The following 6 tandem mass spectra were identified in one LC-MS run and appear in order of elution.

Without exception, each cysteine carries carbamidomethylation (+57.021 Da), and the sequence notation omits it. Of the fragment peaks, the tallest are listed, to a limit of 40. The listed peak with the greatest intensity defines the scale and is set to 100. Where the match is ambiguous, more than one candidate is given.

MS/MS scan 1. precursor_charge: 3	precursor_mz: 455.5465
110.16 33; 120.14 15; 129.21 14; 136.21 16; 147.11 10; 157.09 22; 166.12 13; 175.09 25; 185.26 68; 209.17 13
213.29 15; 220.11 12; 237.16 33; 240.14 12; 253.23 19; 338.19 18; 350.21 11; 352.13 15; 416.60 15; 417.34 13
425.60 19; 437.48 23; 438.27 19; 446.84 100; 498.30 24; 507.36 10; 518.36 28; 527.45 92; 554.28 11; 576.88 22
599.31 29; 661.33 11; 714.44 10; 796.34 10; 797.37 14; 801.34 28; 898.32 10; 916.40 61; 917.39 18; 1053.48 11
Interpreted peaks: 175.09 is y1 +R; 338.19 is y2 +Y; 498.30 is y3 +C; 599.31 is y4 +T; 714.44 is y5 +D; 801.34 is y6 +S; 916.40 is y7 +D; 1053.48 is y8 +H; 527.45 is y8^2; 352.13 is y8^3; 576.88 is y9^2 +V; 213.29 is b2 +VI; 518.36 is y8-H2O^2; 185.26 is a2; 110.16 is Imm-H; 136.21 is Imm-Y; 917.39 is y7 13C
Peptide: VIVHDSDTCYR (0.99)

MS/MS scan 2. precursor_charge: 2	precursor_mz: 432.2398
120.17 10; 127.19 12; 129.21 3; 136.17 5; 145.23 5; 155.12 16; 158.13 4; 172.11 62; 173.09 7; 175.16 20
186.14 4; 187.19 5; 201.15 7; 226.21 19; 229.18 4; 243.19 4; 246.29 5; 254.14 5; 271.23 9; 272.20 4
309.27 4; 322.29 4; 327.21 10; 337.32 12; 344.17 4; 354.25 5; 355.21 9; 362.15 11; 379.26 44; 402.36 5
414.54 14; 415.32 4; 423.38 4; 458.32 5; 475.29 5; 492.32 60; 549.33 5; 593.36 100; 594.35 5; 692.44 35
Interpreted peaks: 175.16 is y1 +R; 322.29 is y2 +F; 379.26 is y3 +G; 492.32 is y4 +L; 593.36 is y5 +T; 692.44 is y6 +V; 172.11 is b2 +GN; 271.23 is b3 +V; 158.13 is y1-NH3; 362.15 is y3-NH3; 475.29 is y4-NH3; 155.12 is b2-NH3; 254.14 is b3-NH3; 354.25 is b4-H2O; 355.21 is b4-NH3; 243.19 is a3; 344.17 is a4; 423.38 is prec-H2O^2; 120.17 is Imm-F; 594.35 is y5 13C
Peptide: GNVTLGFR (0.99)

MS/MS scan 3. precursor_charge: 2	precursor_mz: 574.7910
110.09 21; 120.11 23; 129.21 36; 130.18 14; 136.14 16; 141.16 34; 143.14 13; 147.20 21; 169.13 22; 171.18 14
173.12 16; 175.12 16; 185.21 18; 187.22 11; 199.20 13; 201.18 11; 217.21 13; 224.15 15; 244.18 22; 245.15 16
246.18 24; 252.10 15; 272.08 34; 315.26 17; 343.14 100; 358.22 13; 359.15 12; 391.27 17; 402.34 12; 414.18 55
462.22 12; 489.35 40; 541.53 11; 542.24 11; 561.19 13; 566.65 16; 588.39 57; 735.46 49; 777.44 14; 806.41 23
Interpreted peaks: 147.20 is y1 +K; 246.18 is y2 +V; 402.34 is y4 +GV; 489.35 is y5 +S; 588.39 is y6 +V; 735.46 is y7 +F; 806.41 is y8 +A; 272.08 is b2 +[-17.0265]-QC; 343.14 is b3 +A; 414.18 is b4 +A; 561.19 is b5 +F; 129.21 is y1-H2O; 244.18 is a2; 315.26 is a3; 120.11 is Imm-F
Peptide: [-17.0265]-QCAAFVSGVVK (0.99)

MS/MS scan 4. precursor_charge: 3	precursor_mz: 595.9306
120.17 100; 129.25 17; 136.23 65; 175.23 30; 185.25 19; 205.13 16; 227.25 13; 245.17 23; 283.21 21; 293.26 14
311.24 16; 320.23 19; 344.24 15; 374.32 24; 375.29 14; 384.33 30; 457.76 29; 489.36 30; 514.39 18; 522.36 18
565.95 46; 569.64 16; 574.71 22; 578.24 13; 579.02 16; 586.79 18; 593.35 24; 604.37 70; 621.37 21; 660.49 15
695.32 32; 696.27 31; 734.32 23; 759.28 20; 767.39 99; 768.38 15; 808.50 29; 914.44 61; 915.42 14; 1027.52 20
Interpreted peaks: 175.23 is y1 +R; 374.32 is y3 +AK; 489.36 is y4 +D; 245.17 is y4^2; 604.37 is y5 +D; 767.39 is y6 +Y; 384.33 is y6^2; 914.44 is y7 +F; 457.76 is y7^2; 1027.52 is y8 +L; 514.39 is y8^2; 579.02 is y9^2 +E; 660.49 is y10^2 +Y; 205.13 is b2 +M[+15.9949]G; 320.23 is b3 +D; 759.28 is b6 +FYE; 120.17 is Imm-F; 136.23 is Imm-Y; 768.38 is y6 13C; 915.42 is y7 13C
Peptide: M[+15.9949]GDFYELFYDDAKR (0.99)

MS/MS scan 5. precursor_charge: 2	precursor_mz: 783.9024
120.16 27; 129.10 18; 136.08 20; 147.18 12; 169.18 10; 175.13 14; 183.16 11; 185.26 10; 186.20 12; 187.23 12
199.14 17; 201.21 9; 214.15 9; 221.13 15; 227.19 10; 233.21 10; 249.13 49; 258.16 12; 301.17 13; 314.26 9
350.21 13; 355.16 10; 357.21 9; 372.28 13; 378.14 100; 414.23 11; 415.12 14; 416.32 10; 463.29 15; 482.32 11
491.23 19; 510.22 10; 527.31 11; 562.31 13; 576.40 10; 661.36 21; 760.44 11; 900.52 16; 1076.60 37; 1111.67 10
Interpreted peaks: 147.18 is y1 +K; 416.32 is y4 +VVA; 1076.60 is y10; 249.13 is b2 +[-17.0265]-QH; 378.14 is b3 +E; 491.23 is b4 +L; 576.40 is b10^2; 129.10 is y1-H2O; 201.21 is y2-NH3; 760.44 is y7-NH3; 221.13 is a2; 350.21 is a3; 463.29 is a4; 120.16 is Imm-F
Peptide: [-17.0265]-QHELPAMDFVVVAK (0.90)

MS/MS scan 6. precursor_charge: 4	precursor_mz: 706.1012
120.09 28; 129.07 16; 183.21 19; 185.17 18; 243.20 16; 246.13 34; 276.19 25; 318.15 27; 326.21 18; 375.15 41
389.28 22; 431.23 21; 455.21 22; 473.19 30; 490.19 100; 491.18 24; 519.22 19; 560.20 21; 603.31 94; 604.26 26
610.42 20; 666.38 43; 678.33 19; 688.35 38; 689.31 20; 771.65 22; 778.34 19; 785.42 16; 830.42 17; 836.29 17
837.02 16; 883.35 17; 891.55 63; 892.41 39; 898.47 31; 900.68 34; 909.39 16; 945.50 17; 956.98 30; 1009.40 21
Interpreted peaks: 246.13 is y2 +AR; 375.15 is y3 +E; 490.19 is y4 +D; 603.31 is y5 +L; 830.42 is y7 +NL; 836.29 is y14^2; 900.68 is y15^2 +Q; 956.98 is y16^2 +L; 243.20 is b4; 909.39 is b10; 455.21 is b10^2; 326.21 is b5-H2O; 778.34 is b9-H2O; 473.19 is b6-H2O or y4-NH3; 891.55 is y15-H2O^2 or b10-H2O; 120.09 is Imm-F; 604.26 is y5 13C
Peptide: GGAGTFGFTILQETTHLMENLLDEAR (0.90)

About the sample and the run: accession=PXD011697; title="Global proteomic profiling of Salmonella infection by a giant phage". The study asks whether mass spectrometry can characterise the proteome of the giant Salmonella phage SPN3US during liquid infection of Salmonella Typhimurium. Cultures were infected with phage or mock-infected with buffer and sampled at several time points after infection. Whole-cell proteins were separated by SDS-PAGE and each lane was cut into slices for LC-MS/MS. Recorded for this sample: organism: Salmonella enterica serovar Typhimurium; material: cells; medium: M9CA medium with glucose. Enzyme: trypsin. Measurements were performed with Orbitrap Fusion Lumos as the instrument. Fragment tolerance: 0.5 m/z.